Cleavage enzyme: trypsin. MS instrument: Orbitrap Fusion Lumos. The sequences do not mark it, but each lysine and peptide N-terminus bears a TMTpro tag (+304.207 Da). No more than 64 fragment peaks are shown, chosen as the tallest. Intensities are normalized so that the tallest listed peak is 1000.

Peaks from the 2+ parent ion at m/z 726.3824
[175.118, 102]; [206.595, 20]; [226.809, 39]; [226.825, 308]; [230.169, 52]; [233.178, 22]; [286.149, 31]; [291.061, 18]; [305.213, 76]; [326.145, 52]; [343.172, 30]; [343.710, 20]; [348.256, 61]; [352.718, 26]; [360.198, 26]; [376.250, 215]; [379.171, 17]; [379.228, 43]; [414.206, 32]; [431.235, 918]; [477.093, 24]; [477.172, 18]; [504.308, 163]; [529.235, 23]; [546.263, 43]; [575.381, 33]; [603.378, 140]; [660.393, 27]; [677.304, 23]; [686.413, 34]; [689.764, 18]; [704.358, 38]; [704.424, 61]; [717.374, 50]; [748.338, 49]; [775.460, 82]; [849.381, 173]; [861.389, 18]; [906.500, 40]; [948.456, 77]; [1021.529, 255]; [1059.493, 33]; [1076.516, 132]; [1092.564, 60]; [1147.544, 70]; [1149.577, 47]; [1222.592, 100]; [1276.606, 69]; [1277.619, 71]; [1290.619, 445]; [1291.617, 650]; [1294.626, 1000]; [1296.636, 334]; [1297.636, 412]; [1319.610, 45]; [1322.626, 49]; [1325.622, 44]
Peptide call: AQVTAMDAGQR 0.99
Chemical formula: C53[13C]7H103N17[15N]2O20S | Theoretical neutral mass: 1450.7523 Da | Precursor mass error: -1.4 ppm | Explained intensity: 43% | Stretches of unproven order: none
Fragment annotation: 431.235 -> y4+ | 1021.529 -> b7+ | 376.250 -> b1+ | 849.381 -> y8+ | 504.308 -> b2+ | 603.378 -> b3+ | 1076.516 -> y10+ | 175.118 -> y1+ | 775.460 -> b5+ | 948.456 -> y9+ | 305.213 -> tag ion | 348.256 -> a1+ | 704.424 -> b4+ | 1092.564 -> b8+ | 717.374 -> prec-H2O++ | 748.338 -> y7+ | 1149.577 -> b9+ | 546.263 -> y5+ | 906.500 -> b6+ | 686.413 -> b4-H2O+ | 575.381 -> a3+ | 1059.493 -> y10-NH3+ | 414.206 -> y4-NH3+ | 286.149 -> y2-NH3+ | 343.172 -> y3-NH3+ | 360.198 -> y3+ | 529.235 -> y5-NH3+ | 677.304 -> y6+